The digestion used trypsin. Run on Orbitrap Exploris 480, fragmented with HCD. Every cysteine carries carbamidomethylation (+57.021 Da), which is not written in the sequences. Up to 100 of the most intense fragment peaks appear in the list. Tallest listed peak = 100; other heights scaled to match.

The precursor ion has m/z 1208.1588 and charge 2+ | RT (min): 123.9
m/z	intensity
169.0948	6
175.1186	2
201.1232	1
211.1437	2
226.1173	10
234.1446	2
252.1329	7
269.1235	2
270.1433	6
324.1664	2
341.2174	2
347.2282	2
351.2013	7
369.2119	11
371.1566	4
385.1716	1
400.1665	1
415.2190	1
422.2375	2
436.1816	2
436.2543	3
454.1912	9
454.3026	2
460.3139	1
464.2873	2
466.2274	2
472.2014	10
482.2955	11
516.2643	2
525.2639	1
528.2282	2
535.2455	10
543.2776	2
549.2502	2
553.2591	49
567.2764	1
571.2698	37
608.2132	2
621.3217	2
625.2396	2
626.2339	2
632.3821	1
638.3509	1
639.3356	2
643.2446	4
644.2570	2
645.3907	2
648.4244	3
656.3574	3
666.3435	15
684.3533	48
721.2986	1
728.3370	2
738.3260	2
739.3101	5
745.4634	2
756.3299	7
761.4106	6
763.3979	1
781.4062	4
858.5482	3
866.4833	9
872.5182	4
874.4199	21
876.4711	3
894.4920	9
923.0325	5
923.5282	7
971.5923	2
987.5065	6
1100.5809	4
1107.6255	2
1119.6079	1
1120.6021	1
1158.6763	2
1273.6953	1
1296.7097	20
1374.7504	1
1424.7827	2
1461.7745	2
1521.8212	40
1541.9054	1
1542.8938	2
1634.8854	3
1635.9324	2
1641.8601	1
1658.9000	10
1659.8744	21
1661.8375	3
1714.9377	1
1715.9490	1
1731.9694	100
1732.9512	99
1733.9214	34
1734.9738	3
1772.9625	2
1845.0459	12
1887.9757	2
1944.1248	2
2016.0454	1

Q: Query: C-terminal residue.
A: Arginine, written R.

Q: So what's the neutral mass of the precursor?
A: By the relation M = (m/z − 1.00728) × 2, M is 2414.303 Da.

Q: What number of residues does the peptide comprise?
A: Number of residues: 23.

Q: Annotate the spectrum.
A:
y1 +R: 175.1186
y8: 874.4199
y9 +L: 987.5065
y10 +L: 1100.5809
y12 +PV: 1296.7097
y13 +Q: 1424.7827
y14 +P: 1521.8212
y14²⁺: 761.4106
y15 +L: 1634.8854
y16 +P: 1731.9694
y16²⁺: 866.4833
y17 +I: 1845.0459
y17²⁺: 923.0325
y18 +V: 1944.1248
b4: 371.1566
b5 +T: 472.2014
b6 +V: 571.2698
b7 +I: 684.3533
b8 +P: 781.4062
b9 +L: 894.4920
b11 +PQ: 1119.6079
b15: 1541.9054
y16-NH3: 1714.9377
b5-H2O: 454.1912
b6-H2O: 553.2591
b7-H2O: 666.3435
b8-H2O: 763.3979
b9-H2O: 876.4711
a6: 543.2776
a7: 656.3574
internal PA: 169.0948
internal TV: 201.1232
internal IP: 211.1437
internal PQ: 226.1173
internal PAT-H2O: 252.1329
internal PAT: 270.1433
internal PATV: 369.2119
internal DPAT: 385.1716
internal PQPV: 422.2375
internal PLPQ: 436.2543
internal PATVI: 482.2955
y17²⁺ M+1: 923.5282
b11 M+1: 1120.6021
y16-NH3 M+1: 1715.9490

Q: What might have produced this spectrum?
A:
1. SDPATVIPLPQPVLLPVESSAER, probability 99%
Probable co-eluting peptide: GPNMGADIPTSTDWVGGLNALLSK/2 at m/z 1207.61, with y2 234.1446, b3 269.1235, y3 347.2282, b4 400.1665, y4 460.3139, b7 643.2446, y6 645.3907, b8 756.3299, y9 872.5182